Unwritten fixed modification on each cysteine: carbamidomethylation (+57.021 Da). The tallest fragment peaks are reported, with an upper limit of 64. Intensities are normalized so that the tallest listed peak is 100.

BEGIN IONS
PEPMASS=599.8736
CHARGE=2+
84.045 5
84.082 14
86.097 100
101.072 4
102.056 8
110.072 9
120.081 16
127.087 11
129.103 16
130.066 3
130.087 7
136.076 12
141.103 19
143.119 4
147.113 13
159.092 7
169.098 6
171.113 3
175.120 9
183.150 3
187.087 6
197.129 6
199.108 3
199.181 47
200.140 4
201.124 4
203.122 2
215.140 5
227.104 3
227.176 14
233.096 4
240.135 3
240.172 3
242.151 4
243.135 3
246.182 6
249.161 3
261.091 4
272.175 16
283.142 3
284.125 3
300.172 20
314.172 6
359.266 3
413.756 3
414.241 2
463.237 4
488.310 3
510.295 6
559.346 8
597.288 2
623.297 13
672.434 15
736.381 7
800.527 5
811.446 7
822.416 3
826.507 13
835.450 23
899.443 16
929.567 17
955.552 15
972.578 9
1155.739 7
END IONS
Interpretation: LIEK[Carbamyl]IAELVK, probable
PTMs: carbamylation on K4
Peak assignments: 84.045: E-H2O immonium; 84.082: K-NH3 immonium; 86.097: L/I immonium; 102.056: E immonium; 129.103: y1-H2O; 130.087: y1-NH3; 147.113: y1; 199.181: a2; 215.140: IE-CO internal; 227.176: b2; 243.135: IE internal; 246.182: y2; 314.172: IAE internal; 359.266: y3; 413.756: y7-NH3++; 488.310: y4; 510.295: b4-NH3; 559.346: y5; 672.434: y6; 826.507: y7-NH3; 955.552: y8-NH3; 972.578: y8

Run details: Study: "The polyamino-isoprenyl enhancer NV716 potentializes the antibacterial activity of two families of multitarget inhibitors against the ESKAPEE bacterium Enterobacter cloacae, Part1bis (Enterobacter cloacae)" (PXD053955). The sample under study is from Enterobacter cloacae. Protease for the digest: trypsin. The instrument was Q Exactive Plus. Fragment peaks have been charge-reduced to 1+ wherever their charge could be determined.